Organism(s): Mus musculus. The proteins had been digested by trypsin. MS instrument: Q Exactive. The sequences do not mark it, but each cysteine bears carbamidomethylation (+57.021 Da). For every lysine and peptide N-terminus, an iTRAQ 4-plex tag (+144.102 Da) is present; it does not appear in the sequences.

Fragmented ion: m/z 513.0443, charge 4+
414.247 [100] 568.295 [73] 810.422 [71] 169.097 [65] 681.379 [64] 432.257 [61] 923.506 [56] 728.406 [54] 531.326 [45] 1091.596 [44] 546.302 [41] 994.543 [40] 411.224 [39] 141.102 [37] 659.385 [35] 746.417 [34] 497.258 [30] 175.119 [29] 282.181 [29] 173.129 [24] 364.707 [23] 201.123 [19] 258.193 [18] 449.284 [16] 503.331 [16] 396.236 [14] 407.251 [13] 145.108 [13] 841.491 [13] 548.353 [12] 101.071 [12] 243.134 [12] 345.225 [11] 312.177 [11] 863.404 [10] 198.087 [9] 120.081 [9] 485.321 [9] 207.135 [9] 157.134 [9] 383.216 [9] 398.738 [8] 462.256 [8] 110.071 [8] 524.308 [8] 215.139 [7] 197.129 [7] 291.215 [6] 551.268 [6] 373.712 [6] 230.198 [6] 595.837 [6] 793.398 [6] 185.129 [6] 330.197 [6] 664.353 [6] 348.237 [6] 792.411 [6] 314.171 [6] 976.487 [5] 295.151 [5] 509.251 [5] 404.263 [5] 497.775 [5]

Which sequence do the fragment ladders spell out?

The neutral mass calculated from the precursor m/z 513.0443 and charge 4+ is 2048.148 Da.

The y ladder begins at 19.018 (water plus a proton) and is read from the C-terminus:
y1 175.119: +156.101 = R
y2 312.177: +137.058 = H
y3 383.216: +71.039 = A
y4 497.258: +114.042 = N
y5 568.295: +71.037 = A
y6 681.379: +113.084 = L/I
y7 810.422: +129.043 = E
y8 923.506: +113.084 = L/I
y9 994.543: +71.037 = A
y10 1091.596: +97.053 = P
The whole peptide (MH+) lies 957.56 above the last y ion, matching a stretch that the mass alone does not identify

For the b series, read from the N-terminus and start from a proton (1.007):
b1 258.193: +257.186 = L/I with the terminal +144.10
b2 345.225: +87.032 = S
b3 432.257: +87.032 = S
b4 531.326: +99.069 = V
b5 659.385: +128.059 = Q
b6 746.417: +87.032 = S

Between the cleavages of b 746.417 and y 1091.596, by the precursor mass: 212.15 = a gap that fits L/I + V (order open)

These steps get as far as LSSVQS[gap 212.15]PALELANAHR, leaving the gaps open. Read L as L or I.

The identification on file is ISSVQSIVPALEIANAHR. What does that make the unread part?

212.15 Da is IV, whose residues add up to 212.152.
Total: 2048.150 Da calculated, 2048.148 Da from the precursor.

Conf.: high
Peak assignments: 414.247 b3-H2O, 568.295 y5, 810.422 y7, 169.097 internal PA, 681.379 y6, 432.257 b3, 923.506 y8, 728.406 b6-H2O, 531.326 b4, 1091.596 y10, 546.302 y10 2+, 994.543 y9, 411.224 internal PALE, 141.102 internal PA-CO, 659.385 b5, 746.417 b6, 497.258 y4, 175.119 y1, 282.181 internal PAL, 173.129 internal SI-CO, 201.123 internal SI, 258.193 b1, 503.331 a4, 145.108 cleaved tag, 841.491 b7-H2O, 101.071 imm Q, 243.134 internal LE, 345.225 b2, 312.177 y2, 157.134 internal AL-CO, 383.216 y3, 462.256 y8 2+, 110.071 imm H, 524.308 internal PALEI, 215.139 internal LE-CO, 197.129 internal VP, 551.268 y5-NH3, 230.198 a1, 595.837 y11 2+, 793.398 y7-NH3, 185.129 internal AL, 664.353 y6-NH3, 792.411 y7-H2O, 314.171 internal ALE, 295.151 y2-NH3, 404.263 a3, 497.775 y9 2+